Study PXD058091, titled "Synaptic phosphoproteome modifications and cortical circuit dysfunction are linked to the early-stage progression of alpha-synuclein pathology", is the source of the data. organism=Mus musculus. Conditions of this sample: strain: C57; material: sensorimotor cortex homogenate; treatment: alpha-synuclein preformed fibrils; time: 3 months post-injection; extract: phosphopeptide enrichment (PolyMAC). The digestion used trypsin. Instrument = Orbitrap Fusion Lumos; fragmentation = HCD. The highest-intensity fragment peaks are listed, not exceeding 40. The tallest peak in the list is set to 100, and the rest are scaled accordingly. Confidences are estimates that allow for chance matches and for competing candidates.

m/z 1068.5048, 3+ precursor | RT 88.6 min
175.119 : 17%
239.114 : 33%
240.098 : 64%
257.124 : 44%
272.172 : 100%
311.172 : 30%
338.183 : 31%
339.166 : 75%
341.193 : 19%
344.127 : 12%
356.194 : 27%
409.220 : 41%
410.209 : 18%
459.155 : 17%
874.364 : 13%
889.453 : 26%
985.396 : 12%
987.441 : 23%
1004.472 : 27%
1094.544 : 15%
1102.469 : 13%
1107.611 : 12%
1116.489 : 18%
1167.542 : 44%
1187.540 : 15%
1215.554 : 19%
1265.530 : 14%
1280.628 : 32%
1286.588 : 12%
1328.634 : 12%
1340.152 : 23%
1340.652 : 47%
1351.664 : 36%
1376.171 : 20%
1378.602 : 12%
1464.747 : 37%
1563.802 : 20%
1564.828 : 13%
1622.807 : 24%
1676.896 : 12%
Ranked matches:
  QQVAPMDDETGKELVLALYDYQEKS[Phospho]PR 99%
PTMs: phosphorylation on S25
Molecular formula: C136H216N35O50PS
Calculated mass: 3202.4894 Da
Matched intensity: 80%
Cleavages seen: 8 of 26
Precursor neutral mass: 3202.493 Da
Order not shown by the fragments: A4-A17, Y21-S25
Peaks accounted for:
272.17: y2
339.17: b3-NH3
240.10: b2-NH3
1340.65: y23-H3PO4^2 M+1
1167.54: y9-H3PO4
257.12: b2
409.22: b4-H2O
1464.75: y12-H3PO4
1351.66: y11-H3PO4
239.11: b2-H2O
1280.63: y10-H3PO4
338.18: b3-H2O
1004.47: y8-H3PO4
356.19: b3
889.45: y7-H3PO4
987.44: y7
1340.15: y23-H3PO4^2
1563.80: y13-H3PO4
341.19: y3-H3PO4
410.21: b4-NH3
175.12: y1
459.16: int PMDD
1265.53: y9
1102.47: y8
344.13: int PMD
1378.60: y10
1676.90: y14-H3PO4